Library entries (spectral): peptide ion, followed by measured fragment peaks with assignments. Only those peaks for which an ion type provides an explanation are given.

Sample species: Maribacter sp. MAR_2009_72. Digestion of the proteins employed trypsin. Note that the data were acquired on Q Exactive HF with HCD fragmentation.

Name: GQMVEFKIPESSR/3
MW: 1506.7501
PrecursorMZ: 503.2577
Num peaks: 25
104.05 5 immonium M
120.08 35 immonium F
158.09 3 a2
169.06 25 b2-NH3
175.12 15 y1
186.09 47 b2
288.14 14 y5²⁺
300.10 3 b3-NH3
317.13 6 b3
349.18 11 y3
360.16 6 MVE internal
376.19 3 VEF internal
389.25 4 FKI internal
478.23 9 y4
482.27 6 y8²⁺
518.30 4 EFKI internal
537.78 5 y9-H2O²⁺
546.79 4 y9²⁺
575.28 100 y5
596.32 7 y10²⁺
661.84 6 y11²⁺
688.36 22 y6
816.46 13 y7
963.52 10 y8
1092.57 8 y9
ID confidence: very high

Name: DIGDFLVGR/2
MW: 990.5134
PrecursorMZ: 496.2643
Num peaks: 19
72.08 25 immonium V
86.10 100 immonium L/I
88.04 5 a1
120.08 28 immonium F
143.12 10 IG-CO internal
158.09 4 y1-NH3
171.11 5 IG internal
175.12 9 y1
201.12 86 a2
229.12 13 b2
232.14 4 y2
233.16 4 FL-CO internal
261.16 3 FL internal
320.12 3 GDF internal
331.21 5 y3
444.30 7 y4
591.36 18 y5
706.38 4 y6
763.41 34 y7
ID confidence: very high

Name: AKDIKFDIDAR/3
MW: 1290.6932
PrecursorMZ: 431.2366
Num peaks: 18
112.09 5 immonium R-NH3
120.08 100 immonium F
158.09 7 y1-NH3
175.12 30 y1
183.11 12 b2-NH3
200.14 13 b2
246.16 81 y2
315.17 10 b3
361.18 13 y3
407.56 5 y10³⁺
424.22 5 y7-NH3²⁺
474.27 16 y4
489.27 7 y8²⁺
504.28 6 DIKF internal
546.78 6 y9²⁺
589.29 31 y5
736.36 45 y6
864.45 15 y7
ID confidence: very high

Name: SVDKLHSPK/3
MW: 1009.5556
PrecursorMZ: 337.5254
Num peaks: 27
70.07 18 immonium P
72.08 32 immonium V
74.06 4 y1²⁺
84.08 50 immonium K-NH3
86.10 21 immonium L/I
88.04 9 immonium D
110.07 23 immonium H
129.10 58 y1-H2O
130.09 9 y1-NH3
147.11 18 y1
159.11 100 a2
187.11 14 b2
226.12 6 y4-NH3²⁺
226.15 4 y2-H2O
244.16 14 y2
308.51 4 y8³⁺
331.20 11 y3
346.21 5 y6-H2O²⁺
346.71 6 y6-NH3²⁺
355.22 9 y6²⁺
403.73 9 y7-H2O²⁺
404.23 7 y7-NH3²⁺
412.74 28 y7²⁺
450.25 4 y4-H2O
462.26 8 y8²⁺
468.26 9 y4
581.33 12 y5
ID confidence: very high